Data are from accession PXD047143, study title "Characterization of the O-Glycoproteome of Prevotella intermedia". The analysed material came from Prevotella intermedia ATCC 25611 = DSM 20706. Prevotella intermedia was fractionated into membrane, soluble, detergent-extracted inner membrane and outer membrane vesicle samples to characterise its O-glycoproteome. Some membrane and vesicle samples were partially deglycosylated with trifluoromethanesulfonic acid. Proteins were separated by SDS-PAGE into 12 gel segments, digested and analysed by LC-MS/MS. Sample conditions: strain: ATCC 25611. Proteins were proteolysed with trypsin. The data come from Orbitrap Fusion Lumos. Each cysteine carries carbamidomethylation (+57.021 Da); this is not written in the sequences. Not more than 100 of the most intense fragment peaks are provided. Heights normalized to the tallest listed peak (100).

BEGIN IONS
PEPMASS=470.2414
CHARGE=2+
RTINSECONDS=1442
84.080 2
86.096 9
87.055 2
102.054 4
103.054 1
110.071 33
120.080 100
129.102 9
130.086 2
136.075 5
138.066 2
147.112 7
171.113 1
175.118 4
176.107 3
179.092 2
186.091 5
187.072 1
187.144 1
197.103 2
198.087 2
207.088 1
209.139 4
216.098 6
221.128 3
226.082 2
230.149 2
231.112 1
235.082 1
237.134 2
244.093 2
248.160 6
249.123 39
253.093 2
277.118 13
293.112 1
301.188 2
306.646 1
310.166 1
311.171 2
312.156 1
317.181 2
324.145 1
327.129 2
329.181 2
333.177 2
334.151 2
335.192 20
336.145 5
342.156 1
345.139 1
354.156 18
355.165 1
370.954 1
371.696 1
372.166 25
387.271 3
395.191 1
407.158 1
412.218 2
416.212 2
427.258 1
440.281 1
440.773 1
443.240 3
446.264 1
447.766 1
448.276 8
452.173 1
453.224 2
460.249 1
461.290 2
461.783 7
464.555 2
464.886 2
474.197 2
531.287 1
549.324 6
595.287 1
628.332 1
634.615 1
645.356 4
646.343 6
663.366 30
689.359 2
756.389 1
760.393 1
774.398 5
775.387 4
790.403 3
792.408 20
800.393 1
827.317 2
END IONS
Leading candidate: FENTISTK, secure
Mods: none
Theoretical neutral mass: 938.4709 Da
Mass error: -2.8 ppm
Matched intensity: 64%
Cleavages seen: 7 of 7
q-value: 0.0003
Residues the ladder does not order: none
Annotation: 147.112 = y1; 248.160 = y2; 335.192 = y3; 448.276 = y4; 549.324 = y5; 663.366 = y6; 792.408 = y7; 277.118 = b2; 129.102 = y1-H2O; 130.086 = y1-NH3; 230.149 = y2-H2O; 317.181 = y3-H2O; 645.356 = y6-H2O; 646.343 = y6-NH3; 774.398 = y7-H2O; 775.387 = y7-NH3; 474.197 = b4-H2O; 249.123 = a2; 198.087 = NT-H2O internal; 216.098 = NT internal; 226.082 = EN-H2O internal; 244.093 = EN internal; 311.171 = NTI-H2O internal; 327.129 = ENT-H2O internal; 329.181 = NTI internal; 345.139 = ENT internal; 416.212 = NTIS internal; 84.080 = imm. K-NH3; 86.096 = imm. L/I; 87.055 = imm. N; 102.054 = imm. E; 120.080 = imm. F